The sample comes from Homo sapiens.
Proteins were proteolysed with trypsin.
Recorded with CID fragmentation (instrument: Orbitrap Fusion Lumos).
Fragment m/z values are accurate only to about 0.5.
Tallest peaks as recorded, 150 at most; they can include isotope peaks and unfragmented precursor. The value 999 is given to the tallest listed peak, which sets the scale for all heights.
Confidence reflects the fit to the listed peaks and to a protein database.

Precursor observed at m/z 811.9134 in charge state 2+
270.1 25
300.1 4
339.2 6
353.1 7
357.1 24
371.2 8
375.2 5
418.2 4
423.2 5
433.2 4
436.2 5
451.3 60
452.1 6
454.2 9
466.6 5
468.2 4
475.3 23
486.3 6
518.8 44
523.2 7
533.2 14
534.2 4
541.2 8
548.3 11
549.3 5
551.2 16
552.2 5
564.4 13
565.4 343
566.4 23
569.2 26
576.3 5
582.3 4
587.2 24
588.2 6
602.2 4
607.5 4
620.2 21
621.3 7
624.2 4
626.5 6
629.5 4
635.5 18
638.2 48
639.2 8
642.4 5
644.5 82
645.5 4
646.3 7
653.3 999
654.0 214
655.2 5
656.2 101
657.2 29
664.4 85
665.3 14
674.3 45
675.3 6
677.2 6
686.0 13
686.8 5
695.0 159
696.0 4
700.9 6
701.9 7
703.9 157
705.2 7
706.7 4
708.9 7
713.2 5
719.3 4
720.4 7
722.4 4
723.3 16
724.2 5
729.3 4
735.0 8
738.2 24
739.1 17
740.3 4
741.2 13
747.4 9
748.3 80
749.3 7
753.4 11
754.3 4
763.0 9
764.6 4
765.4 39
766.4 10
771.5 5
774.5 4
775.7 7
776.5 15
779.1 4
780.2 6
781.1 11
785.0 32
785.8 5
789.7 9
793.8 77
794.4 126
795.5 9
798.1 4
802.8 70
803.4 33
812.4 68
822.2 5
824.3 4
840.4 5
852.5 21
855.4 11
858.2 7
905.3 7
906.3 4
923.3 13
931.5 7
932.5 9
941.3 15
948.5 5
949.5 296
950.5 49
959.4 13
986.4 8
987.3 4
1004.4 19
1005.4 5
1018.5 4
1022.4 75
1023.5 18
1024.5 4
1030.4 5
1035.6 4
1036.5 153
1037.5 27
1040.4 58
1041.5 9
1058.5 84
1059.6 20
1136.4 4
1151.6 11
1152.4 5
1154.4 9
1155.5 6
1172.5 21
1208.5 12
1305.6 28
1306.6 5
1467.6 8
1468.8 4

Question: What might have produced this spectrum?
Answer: ESTPGDSPSTVNK[TMTpro]
Probability correct: 99%

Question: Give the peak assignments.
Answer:
451.3 → y1
452.1 → y1 iso1
475.3 → y6²⁺
518.8 → y7²⁺
565.4 → y2
566.4 → y2 iso1
569.2 → b6-H2O
587.2 → b6
588.2 → b6 iso1
644.5 → y10-H2O²⁺
653.3 → y10²⁺
656.2 → b7-H2O
664.4 → y3
665.3 → y3 iso1
674.3 → b7
675.3 → b7 iso1
695.0 → y11-H2O²⁺
703.9 → y11²⁺
748.3 → y4-NH3
749.3 → y4-NH3 iso1
765.4 → y4
766.4 → y4 iso1
802.8 → parent-H2O²⁺
852.5 → y5
949.5 → y6
950.5 → y6 iso1
1036.5 → y7
1037.5 → y7 iso1
1040.4 → b11-H2O
1041.5 → b11-H2O iso1
1058.5 → b11
1059.6 → b11 iso1
1172.5 → b12
1305.6 → y10
1306.6 → y10 iso1

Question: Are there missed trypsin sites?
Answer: None.

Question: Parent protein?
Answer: Ubiquitin-associated protein 2 (UBAP2, Q5T6F2), residues 467 to 479.